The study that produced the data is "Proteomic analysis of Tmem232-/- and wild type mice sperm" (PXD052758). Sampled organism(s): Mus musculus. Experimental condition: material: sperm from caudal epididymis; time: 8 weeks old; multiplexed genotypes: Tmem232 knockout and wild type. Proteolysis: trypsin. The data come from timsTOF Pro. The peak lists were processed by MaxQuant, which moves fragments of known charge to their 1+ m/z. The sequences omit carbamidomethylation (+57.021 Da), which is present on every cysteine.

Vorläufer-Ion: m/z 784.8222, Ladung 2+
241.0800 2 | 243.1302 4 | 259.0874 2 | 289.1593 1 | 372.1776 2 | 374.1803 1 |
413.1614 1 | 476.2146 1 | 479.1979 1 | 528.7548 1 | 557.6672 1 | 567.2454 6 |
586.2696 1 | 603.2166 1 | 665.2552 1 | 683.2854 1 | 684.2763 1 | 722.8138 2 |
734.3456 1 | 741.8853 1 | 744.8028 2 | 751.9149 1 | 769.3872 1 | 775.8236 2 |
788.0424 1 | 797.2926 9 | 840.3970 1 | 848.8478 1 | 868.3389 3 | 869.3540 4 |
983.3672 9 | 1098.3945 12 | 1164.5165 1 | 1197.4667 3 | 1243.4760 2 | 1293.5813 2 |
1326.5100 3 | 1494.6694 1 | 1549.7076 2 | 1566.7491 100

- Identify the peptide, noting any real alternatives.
  LEEVDDADDYDNR [confident, 99%]

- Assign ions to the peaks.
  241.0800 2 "n/a" | 243.1302 4 "b2" | 259.0874 2 "n/a" | 289.1593 1 "y2" | 372.1776 2 "b3" | 374.1803 1 "n/a" |
413.1614 1 "n/a" | 476.2146 1 "n/a" | 479.1979 1 "n/a" | 528.7548 1 "n/a" | 557.6672 1 "n/a" | 567.2454 6 "y4" |
586.2696 1 "b5" | 603.2166 1 "n/a" | 665.2552 1 "y5-NH3" | 683.2854 1 "b6-H2O" | 684.2763 1 "n/a" | 722.8138 2 "n/a" |
734.3456 1 "n/a" | 741.8853 1 "n/a" | 744.8028 2 "n/a" | 751.9149 1 "n/a" | 769.3872 1 "n/a" | 775.8236 2 "precursor-H2O 2+" |
788.0424 1 "n/a" | 797.2926 9 "y6" | 840.3970 1 "n/a" | 848.8478 1 "n/a" | 868.3389 3 "y7" | 869.3540 4 "b8-H2O" |
983.3672 9 "y8" | 1098.3945 12 "y9" | 1164.5165 1 "n/a" | 1197.4667 3 "y10" | 1243.4760 2 "n/a" | 1293.5813 2 "n/a" |
1326.5100 3 "y11" | 1494.6694 1 "n/a" | 1549.7076 2 "n/a" | 1566.7491 100 "n/a"

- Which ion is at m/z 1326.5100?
  The ion observed at m/z 1326.5100 is y11. It represents the last 11 residues (EVDDADDYDNR), charge 1+.

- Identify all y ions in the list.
  y2, y4, y6, y7, y8, y9, y10 and y11.